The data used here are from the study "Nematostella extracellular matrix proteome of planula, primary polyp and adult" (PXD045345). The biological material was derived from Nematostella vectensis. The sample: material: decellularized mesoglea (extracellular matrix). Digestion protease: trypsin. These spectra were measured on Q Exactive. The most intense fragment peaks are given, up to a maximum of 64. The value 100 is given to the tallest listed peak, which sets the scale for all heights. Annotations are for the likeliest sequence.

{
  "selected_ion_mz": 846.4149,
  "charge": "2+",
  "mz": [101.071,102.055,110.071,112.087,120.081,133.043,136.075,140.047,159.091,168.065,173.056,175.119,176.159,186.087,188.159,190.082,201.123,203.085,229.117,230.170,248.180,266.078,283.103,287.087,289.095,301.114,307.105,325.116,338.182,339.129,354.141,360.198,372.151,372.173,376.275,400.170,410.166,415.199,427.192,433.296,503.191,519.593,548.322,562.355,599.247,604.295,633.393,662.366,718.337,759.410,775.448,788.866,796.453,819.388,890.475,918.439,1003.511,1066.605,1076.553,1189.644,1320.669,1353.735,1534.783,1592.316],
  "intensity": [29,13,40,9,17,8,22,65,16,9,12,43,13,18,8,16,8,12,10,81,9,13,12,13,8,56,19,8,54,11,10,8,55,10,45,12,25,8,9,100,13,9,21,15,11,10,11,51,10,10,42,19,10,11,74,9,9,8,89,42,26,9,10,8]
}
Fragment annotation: 376.275 (y1 +K(+229.16)); 433.296 (y2 +G); 548.322 (y3 +D); 662.366 (y4 +N); 775.448 (y5 +L); 890.475 (y6 +D); 1076.553 (y7 +W); 1189.644 (y8 +L); 1320.669 (y9 +M); 173.056 (b2 +DG); 301.114 (b3 +Q); 372.151 (b4 +A); 503.191 (b5 +M); 283.103 (b3-H2O); 354.141 (b4-H2O); 599.247 (b6-NH3); 186.087 (int. GQ); 201.123 (int. DL-CO); 203.085 (int. AM); 229.117 (int. DL); 415.199 (int. LWD); 101.071 (immonium Q); 159.091 (immonium W); 230.170 (intact tag)
What it could be:
  DGQAMLWDLNDGK(+229.16): very high, 99%
Molecular formula: C70[13C]4H115N18[15N]O24S | Calculated mass: 1690.8188 Da | Precursor error: -2.1 ppm | Cleavages seen: 11 of 12 | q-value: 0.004 | Source protein: Small ribosomal subunit protein RACK1 (NEMVEDRAFT_v1g167953, A7S9A5) | Location: 213-225 | Species: Nematostella vectensis